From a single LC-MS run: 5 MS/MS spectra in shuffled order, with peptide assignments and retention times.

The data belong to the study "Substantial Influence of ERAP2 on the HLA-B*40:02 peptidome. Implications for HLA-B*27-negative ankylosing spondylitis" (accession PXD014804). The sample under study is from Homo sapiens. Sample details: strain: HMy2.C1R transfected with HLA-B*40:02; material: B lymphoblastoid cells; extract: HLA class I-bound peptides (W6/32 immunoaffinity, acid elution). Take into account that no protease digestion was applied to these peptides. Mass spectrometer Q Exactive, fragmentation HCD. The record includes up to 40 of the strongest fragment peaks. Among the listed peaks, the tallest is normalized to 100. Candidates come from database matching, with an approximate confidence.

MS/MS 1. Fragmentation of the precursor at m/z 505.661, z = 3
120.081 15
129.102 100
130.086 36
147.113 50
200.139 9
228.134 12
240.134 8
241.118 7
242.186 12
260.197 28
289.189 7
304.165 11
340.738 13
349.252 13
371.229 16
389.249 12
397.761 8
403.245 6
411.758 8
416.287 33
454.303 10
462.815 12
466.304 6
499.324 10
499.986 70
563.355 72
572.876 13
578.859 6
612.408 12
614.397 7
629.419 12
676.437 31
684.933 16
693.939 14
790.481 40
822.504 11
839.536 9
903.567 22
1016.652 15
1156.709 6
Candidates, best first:
1) KEIKILNIFGVIK	0.99
Assignments:
- imm. F, 120.081
- y1-H2O, 129.102
- y1-NH3, 130.086
- y1, 147.113
- internal LN-CO, 200.139
- internal LN, 228.134
- b2-H2O, 240.134
- b2-NH3, 241.118
- y2-H2O, 242.186
- y2, 260.197
- internal FGV, 304.165
- b3, 371.229
- b7-NH3^2, 411.758
- y4, 416.287
- internal ILNI, 454.303
- b4, 499.324
- parent-NH3^3, 499.986
- y5, 563.355
- y10^2, 572.876
- b10^2, 578.859
- b5, 612.408
- y11^2, 629.419
- y6, 676.437
- b12^2, 684.933
- y12^2, 693.939
- y7, 790.481
- b7-NH3, 822.504
- b7, 839.536
- y8, 903.567
- y9, 1016.652
- b10, 1156.709
Recorded at 89.8 min

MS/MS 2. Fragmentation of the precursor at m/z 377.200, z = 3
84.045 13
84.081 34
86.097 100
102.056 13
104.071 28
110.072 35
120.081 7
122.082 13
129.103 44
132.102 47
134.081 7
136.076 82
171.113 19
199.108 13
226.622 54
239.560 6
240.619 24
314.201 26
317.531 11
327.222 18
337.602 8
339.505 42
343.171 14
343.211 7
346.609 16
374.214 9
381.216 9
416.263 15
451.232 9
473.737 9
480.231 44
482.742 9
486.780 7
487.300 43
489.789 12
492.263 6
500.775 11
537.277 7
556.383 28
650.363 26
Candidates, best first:
1) REGHYAQRL	0.99
Assignments:
- imm. E-H2O, 84.045
- imm. L/I, 86.097
- imm. E, 102.056
- imm. H, 110.072
- y1, 132.102
- imm. Y, 136.076
- b4^2, 240.619
- b3, 343.171
- y3, 416.263
- b4, 480.231
- y4, 487.300
- y5, 650.363
Recorded at 22.4 min

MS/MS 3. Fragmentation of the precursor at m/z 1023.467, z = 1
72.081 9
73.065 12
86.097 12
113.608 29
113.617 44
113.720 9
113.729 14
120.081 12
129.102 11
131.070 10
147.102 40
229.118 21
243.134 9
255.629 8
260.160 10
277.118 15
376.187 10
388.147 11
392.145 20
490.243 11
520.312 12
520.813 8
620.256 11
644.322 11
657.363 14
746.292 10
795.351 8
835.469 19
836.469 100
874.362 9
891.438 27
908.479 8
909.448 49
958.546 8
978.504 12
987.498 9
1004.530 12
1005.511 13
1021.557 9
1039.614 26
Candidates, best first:
1) VEFEDGSQL	0.90
2) VEFEDGSQI	0.10
Assignments under the best match:
- imm. V, 72.081
- imm. L/I, 86.097
- imm. F, 120.081
- b2, 229.118
- y2, 260.160
- b3, 376.187
- b5, 620.256
- b7-H2O, 746.292
- y7, 795.351
- b8-H2O, 874.362
Recorded at 64.6 min

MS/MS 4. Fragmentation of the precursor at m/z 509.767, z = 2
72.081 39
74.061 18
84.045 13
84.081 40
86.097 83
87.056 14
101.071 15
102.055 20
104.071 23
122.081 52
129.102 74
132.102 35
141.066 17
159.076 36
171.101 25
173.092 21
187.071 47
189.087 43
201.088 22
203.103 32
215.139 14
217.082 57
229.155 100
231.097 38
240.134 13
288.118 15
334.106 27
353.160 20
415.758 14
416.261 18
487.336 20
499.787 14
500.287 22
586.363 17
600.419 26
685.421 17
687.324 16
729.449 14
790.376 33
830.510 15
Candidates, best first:
1) GEM(ox)VTKQPL	0.99
Assignments:
- imm. V, 72.081
- imm. T, 74.061
- imm. E-H2O, 84.045
- imm. K-NH3, 84.081
- imm. L/I, 86.097
- imm. Q, 101.071
- imm. E, 102.055
- y1, 132.102
- a2, 159.076
- b2, 187.071
- y2, 229.155
- b3, 334.106
- y6, 685.421
- b7, 790.376
Recorded at 34.6 min

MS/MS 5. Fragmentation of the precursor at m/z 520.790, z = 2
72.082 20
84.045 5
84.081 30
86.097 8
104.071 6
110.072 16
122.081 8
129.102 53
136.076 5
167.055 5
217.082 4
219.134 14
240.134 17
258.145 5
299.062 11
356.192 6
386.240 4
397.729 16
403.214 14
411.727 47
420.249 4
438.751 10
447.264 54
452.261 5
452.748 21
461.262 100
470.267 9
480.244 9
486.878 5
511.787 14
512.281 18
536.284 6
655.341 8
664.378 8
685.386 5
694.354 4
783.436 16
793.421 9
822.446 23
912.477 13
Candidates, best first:
1) KEKGLEHVT	0.99
Assignments:
- imm. V, 72.082
- imm. E-H2O, 84.045
- imm. K-NH3, 84.081
- imm. L/I, 86.097
- imm. H, 110.072
- y2, 219.134
- b2-H2O, 240.134
- b2, 258.145
- y3, 356.192
- b3, 386.240
- b7-NH3^2, 403.214
- b7^2, 411.727
- b8-H2O^2, 452.261
- b8-NH3^2, 452.748
- b8^2, 461.262
- parent-H2O^2, 511.787
- parent-NH3^2, 512.281
- y6, 655.341
- b6, 685.386
- y7, 783.436
- b7, 822.446
- y8, 912.477
Recorded at 17.1 min